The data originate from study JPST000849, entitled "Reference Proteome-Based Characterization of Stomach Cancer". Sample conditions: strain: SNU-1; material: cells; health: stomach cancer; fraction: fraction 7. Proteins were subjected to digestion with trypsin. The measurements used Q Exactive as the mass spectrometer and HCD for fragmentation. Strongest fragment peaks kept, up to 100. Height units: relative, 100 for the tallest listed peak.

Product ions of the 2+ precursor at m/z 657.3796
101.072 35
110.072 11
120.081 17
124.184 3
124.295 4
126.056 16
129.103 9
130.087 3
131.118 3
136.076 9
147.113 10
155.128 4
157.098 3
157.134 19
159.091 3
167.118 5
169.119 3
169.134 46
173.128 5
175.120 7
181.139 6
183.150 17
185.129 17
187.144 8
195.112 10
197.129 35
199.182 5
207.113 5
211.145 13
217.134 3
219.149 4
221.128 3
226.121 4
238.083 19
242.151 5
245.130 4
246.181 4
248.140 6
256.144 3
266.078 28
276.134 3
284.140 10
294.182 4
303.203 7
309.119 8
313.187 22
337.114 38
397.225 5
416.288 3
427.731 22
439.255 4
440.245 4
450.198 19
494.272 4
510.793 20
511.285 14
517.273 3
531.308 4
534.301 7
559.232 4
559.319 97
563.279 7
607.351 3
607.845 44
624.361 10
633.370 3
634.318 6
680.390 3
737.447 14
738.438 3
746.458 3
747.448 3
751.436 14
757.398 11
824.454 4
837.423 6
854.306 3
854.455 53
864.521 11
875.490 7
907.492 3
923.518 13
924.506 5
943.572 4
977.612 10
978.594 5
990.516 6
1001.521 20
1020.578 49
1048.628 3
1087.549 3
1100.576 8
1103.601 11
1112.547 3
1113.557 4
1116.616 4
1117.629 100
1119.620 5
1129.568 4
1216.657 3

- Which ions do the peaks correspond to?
  y1 181.14
y5 624.36
y6 737.45
y7 923.52
y8 1020.58
y8(2+) 510.79
y9 1117.63
y9(2+) 559.32
y10(2+) 607.85
b2 197.13
b3 294.18
a2 169.13
internal PWL 397.23
imm Q 101.07
imm W 159.09

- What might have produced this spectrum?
  VPPPWLIAMQR(+6) - near certain

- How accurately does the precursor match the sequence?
  The calculated m/z is 657.3783, so the error is +1.9 ppm.

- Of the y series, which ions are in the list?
  y1, y5, y6, y7, y8, y9 and y10.

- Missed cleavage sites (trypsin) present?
  Zero missed sites.